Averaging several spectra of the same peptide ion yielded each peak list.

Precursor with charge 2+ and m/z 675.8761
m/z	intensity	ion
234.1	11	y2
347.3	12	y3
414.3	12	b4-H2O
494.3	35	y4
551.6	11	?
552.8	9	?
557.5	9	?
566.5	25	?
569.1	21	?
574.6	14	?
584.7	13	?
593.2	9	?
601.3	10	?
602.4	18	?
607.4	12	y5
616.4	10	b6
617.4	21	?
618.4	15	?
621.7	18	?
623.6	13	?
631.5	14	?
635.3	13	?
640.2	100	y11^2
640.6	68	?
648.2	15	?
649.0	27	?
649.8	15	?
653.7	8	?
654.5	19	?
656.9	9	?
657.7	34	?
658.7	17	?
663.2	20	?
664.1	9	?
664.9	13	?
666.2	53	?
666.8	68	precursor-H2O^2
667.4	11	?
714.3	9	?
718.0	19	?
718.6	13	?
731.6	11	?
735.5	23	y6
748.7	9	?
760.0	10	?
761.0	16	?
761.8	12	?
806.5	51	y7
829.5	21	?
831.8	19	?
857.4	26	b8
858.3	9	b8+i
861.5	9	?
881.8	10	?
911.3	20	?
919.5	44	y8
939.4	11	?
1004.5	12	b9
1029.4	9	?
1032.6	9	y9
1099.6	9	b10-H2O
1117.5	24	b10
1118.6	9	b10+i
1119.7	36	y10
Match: AC[Carbamidomethyl]SILAQLFLSK [99%]
Mods: carbamidomethylation on C2; Elemental formula: C61H103N15O17S; Monoisotopic mass: 1349.7377 Da; Backbone bonds with an ion: 10 of 11; Protein: UPF0649 protein C1442.02 (SPCC1442.02, Q76PC4); Position in protein: 194-205

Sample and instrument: Sample source (organism): Schizosaccharomyces pombe. The spectra were recorded with CID fragmentation. Fragment m/z values are accurate only to about 0.5.